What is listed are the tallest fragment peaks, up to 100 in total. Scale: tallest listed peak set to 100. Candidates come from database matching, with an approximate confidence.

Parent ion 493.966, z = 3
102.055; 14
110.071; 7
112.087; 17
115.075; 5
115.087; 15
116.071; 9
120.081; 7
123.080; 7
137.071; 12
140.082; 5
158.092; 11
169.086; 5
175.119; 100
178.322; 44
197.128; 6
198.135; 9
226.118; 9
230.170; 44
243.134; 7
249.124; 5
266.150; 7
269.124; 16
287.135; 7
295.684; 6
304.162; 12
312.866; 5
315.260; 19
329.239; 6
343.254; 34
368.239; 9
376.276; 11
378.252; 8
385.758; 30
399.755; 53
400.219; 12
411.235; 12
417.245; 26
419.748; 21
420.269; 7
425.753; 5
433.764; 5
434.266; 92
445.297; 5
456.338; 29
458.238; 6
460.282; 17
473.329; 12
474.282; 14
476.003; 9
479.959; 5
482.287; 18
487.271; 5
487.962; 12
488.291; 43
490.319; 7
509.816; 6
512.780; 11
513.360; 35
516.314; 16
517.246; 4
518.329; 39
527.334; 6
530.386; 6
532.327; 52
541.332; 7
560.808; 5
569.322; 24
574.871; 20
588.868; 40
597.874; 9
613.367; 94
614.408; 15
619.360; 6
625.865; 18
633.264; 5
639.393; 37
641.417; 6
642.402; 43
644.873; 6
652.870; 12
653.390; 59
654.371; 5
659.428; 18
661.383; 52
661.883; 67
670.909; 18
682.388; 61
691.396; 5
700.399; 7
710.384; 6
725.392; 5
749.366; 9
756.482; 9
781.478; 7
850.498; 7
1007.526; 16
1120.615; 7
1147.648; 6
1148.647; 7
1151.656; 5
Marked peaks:
175.119: y1
304.162: y2
417.245: y3
516.314: y4
613.367: y5
700.399: y6
512.780: y9^2
569.322: y10^2
343.254: b1
456.338: b2
513.360: b3
434.266: b6^2
532.327: b8^2
588.868: b9^2
653.390: b10^2
158.092: y1-17
287.135: y2-17
400.219: y3-17
682.388: y6-18
419.748: y7-18^2
1007.526: y9-17
1120.615: y10-17
560.808: y10-17^2
850.498: b6-17
425.753: b6-17^2
474.282: b7-17^2
644.873: b10-17^2
315.260: a1
487.962: precursor-18^3
488.291: precursor-17^3
197.128: int. PV
243.134: int. LE
102.055: immonium E
112.087: immonium R-17
230.170: cleaved tag
Best hit: [+229.1629]-LLGQ[-17.0265]RSPVLER
Confidence in the match: moderate, 65%
Measured neutral mass: 1478.876 Da

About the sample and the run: Species of origin: Mus musculus. The sample: strain: C57BL/6J; material: quadriceps muscle; extract: TiO2 phosphopeptide enrichment (acetyl-lysine flow-through); sex: female; mixed groups: young, aged, aged + Corylin, pooled reference. Enzyme used for proteolysis: trypsin. Tandem mass spectra were obtained on Orbitrap Fusion Lumos.